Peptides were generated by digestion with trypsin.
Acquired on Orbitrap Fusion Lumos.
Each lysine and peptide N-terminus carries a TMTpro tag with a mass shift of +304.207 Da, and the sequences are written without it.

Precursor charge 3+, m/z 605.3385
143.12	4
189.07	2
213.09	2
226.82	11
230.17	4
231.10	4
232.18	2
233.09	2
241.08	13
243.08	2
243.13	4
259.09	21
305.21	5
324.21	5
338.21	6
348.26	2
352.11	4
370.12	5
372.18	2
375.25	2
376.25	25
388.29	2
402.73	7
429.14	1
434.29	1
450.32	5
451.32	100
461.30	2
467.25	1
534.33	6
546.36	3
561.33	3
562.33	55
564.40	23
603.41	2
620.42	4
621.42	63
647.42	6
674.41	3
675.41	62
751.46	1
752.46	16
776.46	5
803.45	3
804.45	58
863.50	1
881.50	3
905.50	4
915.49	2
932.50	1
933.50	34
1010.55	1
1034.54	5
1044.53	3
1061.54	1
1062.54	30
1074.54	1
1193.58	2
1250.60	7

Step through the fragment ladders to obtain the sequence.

Precursor record: m/z 605.3385 | charge 3+ | neutral mass 1812.994 Da.

y series, C-terminal residue first, counted from water plus a proton (19.018):
y1 451.32: +432.30 = K(+304.21)
y2 564.40: +113.08 = L/I
y3 621.42: +57.02 = G
y4 752.46: +131.04 = M
y5 881.50: +129.04 = E
y6 1010.55: +129.05 = E
Subtract the last y ion from the whole peptide (MH+): 803.45 = a gap, left open

Reading from the N-terminal end, the b series starts at a proton (1.007):
b1 376.25: +375.24 = A with the terminal +304.21
b2 562.33: +186.08 = W
b3 675.41: +113.08 = L/I
b4 804.45: +129.04 = E
b5 933.50: +129.05 = E
b6 1062.54: +129.04 = E
b7 1193.58: +131.04 = M
b8 1250.60: +57.02 = G
Difference between MH+ less water and the last b ion: 545.39 = a mass that would fit K(+304.21) + L/I

The peptide comes out as AWLEEEMGIK, calculated mass 1812.994 Da. The mass differences alone cannot distinguish L from I.

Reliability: very high, 99%
Assigned peaks: 451.32 y1+; 564.40 y2+; 621.42 y3+; 752.46 y4+; 881.50 y5+; 1010.55 y6+; 376.25 b1+; 562.33 b2+; 675.41 b3+; 804.45 b4+; 933.50 b5+; 1062.54 b6+; 1193.58 b7+; 1250.60 b8+; 434.29 y1-NH3+; 603.41 y3-H2O+; 863.50 y5-H2O+; 915.49 b5-H2O+; 1044.53 b6-H2O+; 348.26 a1+; 534.33 a2+; 647.42 a3+; 776.46 a4+; 905.50 a5+; 1034.54 a6+; 189.07 internal MG; 231.10 internal EE-CO; 241.08 internal EE-H2O; 243.13 internal LE; 259.09 internal EE; 372.18 internal LEE; 305.21 cleaved tag